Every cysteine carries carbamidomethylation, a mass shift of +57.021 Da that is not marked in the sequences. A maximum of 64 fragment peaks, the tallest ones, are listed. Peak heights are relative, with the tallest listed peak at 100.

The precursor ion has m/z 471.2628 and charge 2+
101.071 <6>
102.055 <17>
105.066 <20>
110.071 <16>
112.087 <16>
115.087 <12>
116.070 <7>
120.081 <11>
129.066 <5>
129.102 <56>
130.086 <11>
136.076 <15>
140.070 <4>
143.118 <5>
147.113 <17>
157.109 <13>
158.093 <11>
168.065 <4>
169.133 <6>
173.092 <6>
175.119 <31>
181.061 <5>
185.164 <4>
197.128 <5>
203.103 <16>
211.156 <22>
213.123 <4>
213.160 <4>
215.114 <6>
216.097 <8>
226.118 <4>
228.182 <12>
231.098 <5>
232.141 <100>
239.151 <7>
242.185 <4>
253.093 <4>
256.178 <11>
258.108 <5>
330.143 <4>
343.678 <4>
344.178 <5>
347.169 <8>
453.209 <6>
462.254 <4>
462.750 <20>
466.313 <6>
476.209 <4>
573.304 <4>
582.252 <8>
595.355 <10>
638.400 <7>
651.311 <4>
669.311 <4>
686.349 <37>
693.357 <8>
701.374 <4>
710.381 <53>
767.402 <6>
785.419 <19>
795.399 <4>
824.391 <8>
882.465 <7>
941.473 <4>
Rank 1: RVPLEN[Deamidated]GR (99%)
Modified residues: deamidation on N6
Chemical formula: C39H68N14O13
Share of listed intensity explained: 56%
What each peak is: {"imm(E)": 102.055, "imm(R-NH3)": 112.087, "y1-H2O+": 157.109, "y1-NH3+": 158.093, "internal VP-CO": 169.133, "y1+": 175.119, "internal VP": 197.128, "y2-NH3+": 215.114, "a2+": 228.182, "y2+": 232.141, "b2-NH3+": 239.151, "b2+": 256.178, "y3-NH3+": 330.143, "y6++": 343.678, "y3+": 347.169, "parent-H2O++": 462.254, "parent-NH3++": 462.750, "b4+": 466.313, "y4+": 476.209, "b5+": 595.355, "y6-NH3+": 669.311, "y6+": 686.349, "b6-NH3+": 693.357, "b6+": 710.381, "b7+": 767.402, "y7+": 785.419}

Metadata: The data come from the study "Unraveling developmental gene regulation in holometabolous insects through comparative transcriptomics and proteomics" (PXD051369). The analysed material came from Bombyx mori. The sample: material: whole animal; time: egg, freshly laid (white); stage: egg. The protein sample was treated with trypsin for digestion. The measurements used Orbitrap Exploris 480 as the mass spectrometer and HCD for fragmentation.